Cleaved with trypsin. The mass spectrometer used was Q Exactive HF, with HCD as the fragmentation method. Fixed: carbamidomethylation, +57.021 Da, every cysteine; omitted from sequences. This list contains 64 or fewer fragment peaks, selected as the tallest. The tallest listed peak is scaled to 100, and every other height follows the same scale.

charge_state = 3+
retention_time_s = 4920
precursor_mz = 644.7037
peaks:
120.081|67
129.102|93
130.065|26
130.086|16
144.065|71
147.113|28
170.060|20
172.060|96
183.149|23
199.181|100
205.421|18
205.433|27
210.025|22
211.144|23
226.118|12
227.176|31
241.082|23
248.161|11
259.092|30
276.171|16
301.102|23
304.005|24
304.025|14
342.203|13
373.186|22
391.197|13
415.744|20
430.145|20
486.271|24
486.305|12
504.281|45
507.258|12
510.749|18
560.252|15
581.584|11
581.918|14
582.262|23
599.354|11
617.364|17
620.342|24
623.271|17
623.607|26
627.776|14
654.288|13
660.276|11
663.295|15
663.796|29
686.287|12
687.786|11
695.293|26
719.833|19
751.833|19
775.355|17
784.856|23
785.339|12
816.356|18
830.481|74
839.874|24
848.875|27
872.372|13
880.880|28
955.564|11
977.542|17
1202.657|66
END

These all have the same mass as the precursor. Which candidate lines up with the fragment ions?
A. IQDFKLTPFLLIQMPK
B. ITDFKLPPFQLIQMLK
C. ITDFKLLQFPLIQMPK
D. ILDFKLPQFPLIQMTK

Final answer: D, ILDFKLPQFPLIQMTK.

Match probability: 0.99
Interpreted peaks: 120.081 is imm(F), 129.102 is y1-H2O, 130.086 is y1-NH3, 147.113 is y1, 199.181 is a2, 227.176 is b2, 248.161 is y2, 342.203 is b3, 373.186 is int PQF, 391.197 is int DFK, 415.744 is y7++, 486.271 is int LPQF, 486.305 is int FKLP, 504.281 is int LDFK, 507.258 is y4, 599.354 is b5-H2O, 617.364 is b5, 620.342 is y5, 830.481 is y7, 955.564 is b8, 977.542 is y8, 1202.657 is y10